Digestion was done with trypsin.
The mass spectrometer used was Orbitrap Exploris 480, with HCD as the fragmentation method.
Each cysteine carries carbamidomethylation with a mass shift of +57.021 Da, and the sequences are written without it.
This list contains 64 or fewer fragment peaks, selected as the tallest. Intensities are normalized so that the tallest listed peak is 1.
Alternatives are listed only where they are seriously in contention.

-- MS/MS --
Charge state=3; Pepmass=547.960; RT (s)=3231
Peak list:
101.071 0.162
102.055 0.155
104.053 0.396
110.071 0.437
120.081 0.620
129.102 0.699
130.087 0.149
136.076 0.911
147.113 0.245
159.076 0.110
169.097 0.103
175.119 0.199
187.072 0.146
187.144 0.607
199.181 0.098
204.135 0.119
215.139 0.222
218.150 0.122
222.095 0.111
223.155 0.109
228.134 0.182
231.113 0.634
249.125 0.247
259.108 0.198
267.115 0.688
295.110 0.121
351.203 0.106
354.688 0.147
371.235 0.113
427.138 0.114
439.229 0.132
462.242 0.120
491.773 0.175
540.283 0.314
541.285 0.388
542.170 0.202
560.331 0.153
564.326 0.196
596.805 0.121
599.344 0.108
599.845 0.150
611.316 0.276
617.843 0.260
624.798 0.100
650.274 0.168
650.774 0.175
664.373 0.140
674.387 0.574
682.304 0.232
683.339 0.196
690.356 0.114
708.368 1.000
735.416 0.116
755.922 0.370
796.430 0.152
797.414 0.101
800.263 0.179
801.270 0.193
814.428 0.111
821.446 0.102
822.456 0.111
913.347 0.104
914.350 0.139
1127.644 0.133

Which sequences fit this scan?
MYLDAAKKQEIFGK
Probability: 99%

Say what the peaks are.
147.113 y1 | 204.135 y2 | 351.203 y3 | 560.331 y10(2+) | 617.843 y11(2+) | 674.387 y12(2+) | 755.922 y13(2+) | 295.110 b2 | 129.102 y1-H2O | 130.087 y1-NH3 | 267.115 a2 | 101.071 Q immonium | 102.055 E immonium | 104.053 M immonium | 120.081 F immonium | 136.076 Y immonium
Likely also present: EFDCEHIPATTYR, charge 3, m/z 546.91; its peaks: 175.119 y1 | 439.229 y3 | 540.283 y4 | 611.316 y5 | 708.368 y6